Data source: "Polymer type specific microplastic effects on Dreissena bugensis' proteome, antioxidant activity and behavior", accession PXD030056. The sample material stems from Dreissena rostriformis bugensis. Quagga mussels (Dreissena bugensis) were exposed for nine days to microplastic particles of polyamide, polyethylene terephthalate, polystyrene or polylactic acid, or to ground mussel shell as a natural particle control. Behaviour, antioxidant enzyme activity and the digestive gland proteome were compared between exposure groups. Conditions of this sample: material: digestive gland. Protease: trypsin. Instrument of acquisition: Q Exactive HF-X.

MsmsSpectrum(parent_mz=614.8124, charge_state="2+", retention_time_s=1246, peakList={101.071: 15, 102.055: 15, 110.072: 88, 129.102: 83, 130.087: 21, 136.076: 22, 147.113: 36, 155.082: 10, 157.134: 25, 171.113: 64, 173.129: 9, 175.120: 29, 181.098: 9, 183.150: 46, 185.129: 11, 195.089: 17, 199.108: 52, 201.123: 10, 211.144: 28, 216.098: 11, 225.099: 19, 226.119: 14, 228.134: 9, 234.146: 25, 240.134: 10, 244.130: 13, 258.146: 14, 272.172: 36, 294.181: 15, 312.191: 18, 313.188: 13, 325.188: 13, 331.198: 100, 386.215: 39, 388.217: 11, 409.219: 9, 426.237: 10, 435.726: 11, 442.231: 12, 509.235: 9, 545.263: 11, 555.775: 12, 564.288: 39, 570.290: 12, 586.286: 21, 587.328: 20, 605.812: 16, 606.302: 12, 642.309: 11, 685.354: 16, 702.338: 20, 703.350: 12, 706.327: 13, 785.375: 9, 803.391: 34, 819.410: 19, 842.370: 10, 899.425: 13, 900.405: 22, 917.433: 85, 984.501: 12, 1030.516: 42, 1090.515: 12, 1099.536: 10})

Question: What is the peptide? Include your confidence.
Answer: TPLNTDQQPSK
Confidence in the match: 0.99

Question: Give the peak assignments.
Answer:
immonium Q	101.071
y1-H2O+	129.102
y1-NH3+	130.087
y1+	147.113
a2+	171.113
b2-H2O+	181.098
int(PL-CO)	183.150
b2+	199.108
int(PL)	211.144
int(NT)	216.098
int(QP)	226.119
int(LN)	228.134
y2+	234.146
b3-H2O+	294.181
b3+	312.191
y3-H2O+	313.188
int(PLN)	325.188
y3+	331.198
b4+	426.237
y4-NH3+	442.231
y10-NH3++	555.775
y10++	564.288
y5-NH3+	570.290
parent-H2O++	605.812
parent-NH3++	606.302
b6+	642.309
y6+	702.338
y7-H2O+	785.375
y7+	803.391
y8-H2O+	899.425
y8-NH3+	900.405
y8+	917.433
y9+	1030.516